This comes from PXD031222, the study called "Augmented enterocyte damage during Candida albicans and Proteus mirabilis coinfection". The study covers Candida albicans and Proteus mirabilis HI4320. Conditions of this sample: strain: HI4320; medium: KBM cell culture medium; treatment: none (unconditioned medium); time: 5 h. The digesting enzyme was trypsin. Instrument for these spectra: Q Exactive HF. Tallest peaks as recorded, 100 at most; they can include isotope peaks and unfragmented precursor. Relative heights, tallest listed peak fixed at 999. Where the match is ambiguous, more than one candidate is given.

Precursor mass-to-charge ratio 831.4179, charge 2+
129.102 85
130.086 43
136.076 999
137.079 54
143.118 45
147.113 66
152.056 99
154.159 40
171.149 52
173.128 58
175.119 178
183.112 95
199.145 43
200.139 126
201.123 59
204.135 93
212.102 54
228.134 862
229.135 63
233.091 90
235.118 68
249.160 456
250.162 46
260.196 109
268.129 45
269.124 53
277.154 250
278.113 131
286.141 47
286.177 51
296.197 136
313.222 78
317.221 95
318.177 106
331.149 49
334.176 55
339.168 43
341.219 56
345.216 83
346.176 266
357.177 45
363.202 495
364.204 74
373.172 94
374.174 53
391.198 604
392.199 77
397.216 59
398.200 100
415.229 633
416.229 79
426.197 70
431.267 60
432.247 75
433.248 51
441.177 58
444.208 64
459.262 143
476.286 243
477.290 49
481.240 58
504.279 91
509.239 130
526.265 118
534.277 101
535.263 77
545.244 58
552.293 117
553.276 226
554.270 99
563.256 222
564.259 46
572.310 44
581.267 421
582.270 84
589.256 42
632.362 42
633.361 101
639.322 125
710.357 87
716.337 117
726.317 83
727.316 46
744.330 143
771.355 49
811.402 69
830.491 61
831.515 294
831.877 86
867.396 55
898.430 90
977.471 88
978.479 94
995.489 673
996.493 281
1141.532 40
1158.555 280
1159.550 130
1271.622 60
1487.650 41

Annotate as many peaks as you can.
129.10 [y1-18], 130.09 [y1-17], 136.08 [Y immonium], 137.08 [Y immonium 13C], 147.11 [y1], 200.14 [a3], 204.14 [y2], 212.10 [internal PN], 228.13 [b3], 229.14 [b3 13C], 235.12 [internal HP], 249.16 [internal IY-28], 250.16 [internal IY-28 13C], 268.13 [internal PST-18], 269.12 [internal PNG], 277.15 [internal IY], 286.14 [internal PST], 318.18 [y3], 334.18 [internal GIY], 357.18 [internal PSTA], 363.20 [a4], 364.20 [a4 13C], 391.20 [b4], 392.20 [b4 13C], 397.22 [y4-18], 398.20 [y4-17], 415.23 [y4], 416.23 [y4 13C], 444.21 [internal PSTAS], 476.29 [a5], 477.29 [a5 13C], 504.28 [b5], 535.26 [y5-17], 552.29 [y5], 581.27 [internal PSTASH], 582.27 [internal PSTASH 13C], 639.32 [y6], 710.36 [y7], 811.40 [y8], 898.43 [y9], 977.47 [y10-18], 978.48 [y10-18 13C], 995.49 [y10], 996.49 [y10 13C], 1141.53 [y11-17], 1158.56 [y11], 1159.55 [y11 13C]

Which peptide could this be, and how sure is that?
GGIYIYPSTASHPNGK (confidence 99%)

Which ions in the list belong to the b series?
b3, b4 and b5.

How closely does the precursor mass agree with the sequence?
+0.2 ppm, based on a calculated m/z of 831.4177.

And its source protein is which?
Fructose-1,6-bisphosphatase class 1 (fbp, B4F298, Proteus mirabilis), residues 256 to 271.

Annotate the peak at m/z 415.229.
m/z 415.229: y4, the last 4 residues (PNGK), charge 1+.